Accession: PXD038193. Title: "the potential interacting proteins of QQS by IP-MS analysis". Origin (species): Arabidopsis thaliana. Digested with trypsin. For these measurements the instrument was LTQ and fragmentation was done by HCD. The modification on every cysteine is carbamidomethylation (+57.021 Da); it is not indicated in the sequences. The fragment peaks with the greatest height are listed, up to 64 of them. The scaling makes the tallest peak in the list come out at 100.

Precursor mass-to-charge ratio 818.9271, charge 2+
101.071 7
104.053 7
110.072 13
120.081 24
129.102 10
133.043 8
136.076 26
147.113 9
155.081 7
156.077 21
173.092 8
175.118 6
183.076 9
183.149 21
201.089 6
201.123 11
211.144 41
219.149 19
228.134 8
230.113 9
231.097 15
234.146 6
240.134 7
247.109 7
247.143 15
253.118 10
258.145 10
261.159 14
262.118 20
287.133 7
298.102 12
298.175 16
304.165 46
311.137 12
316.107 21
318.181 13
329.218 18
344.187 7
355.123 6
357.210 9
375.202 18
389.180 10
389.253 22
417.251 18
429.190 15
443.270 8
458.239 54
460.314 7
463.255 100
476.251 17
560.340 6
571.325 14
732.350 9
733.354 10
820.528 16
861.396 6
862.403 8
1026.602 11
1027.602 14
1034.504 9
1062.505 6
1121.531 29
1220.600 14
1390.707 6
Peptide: VFGLVSGDVDSDLVSK
Confidence: good
Other candidates: none
Mods: none; Elemental formula: C72H117N17O26; Mass error: +2.5 ppm; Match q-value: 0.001; Observed mass: 1635.840 Da; Order not fixed by the main ion series: V1-F2, G7-V14
Fragment matches: 304.165 (b3), 1121.531 (y11), 120.081 (imm(F)), 389.253 (a4), 219.149 (a2), 417.251 (b4), 247.143 (b2), 1220.600 (y12), 318.181 (internal FGL), 129.102 (y1-H2O), 1034.504 (y10), 147.113 (y1), 357.210 (internal GLVS), 234.146 (y2), 1390.707 (y14)